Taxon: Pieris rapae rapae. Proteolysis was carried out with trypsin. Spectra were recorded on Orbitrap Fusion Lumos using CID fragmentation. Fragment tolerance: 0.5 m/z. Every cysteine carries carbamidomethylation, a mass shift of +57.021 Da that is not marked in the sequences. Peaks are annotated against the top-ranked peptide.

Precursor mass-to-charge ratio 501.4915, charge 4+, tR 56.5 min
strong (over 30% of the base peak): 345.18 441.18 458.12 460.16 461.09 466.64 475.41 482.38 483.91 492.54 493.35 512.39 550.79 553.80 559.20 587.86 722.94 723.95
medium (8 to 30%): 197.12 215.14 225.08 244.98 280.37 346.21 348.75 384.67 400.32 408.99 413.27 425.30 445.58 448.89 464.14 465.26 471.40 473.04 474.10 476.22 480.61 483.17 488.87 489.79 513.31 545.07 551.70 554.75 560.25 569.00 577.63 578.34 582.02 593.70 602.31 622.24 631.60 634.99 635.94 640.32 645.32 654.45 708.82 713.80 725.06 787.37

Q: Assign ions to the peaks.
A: b12+++ 482.38 | y4+ 460.16 | b12++ 722.94 | y13+++ 512.39 | y12+++ 466.64 | y5+ 559.20 | y14+++ 550.79 | y3+ 345.18 | y4+ isotope 461.09 | b11++ 654.45 | b7++ 425.30 | y5+ isotope 560.25 | y8++ 448.89 | b8++ 489.79 | a2+ 197.12 | b2+ 225.08

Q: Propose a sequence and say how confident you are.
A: {"(-17.03)-QLEDHKDEESIHVDLGR": "99%"}

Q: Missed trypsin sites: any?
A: 1, C-terminal to K6.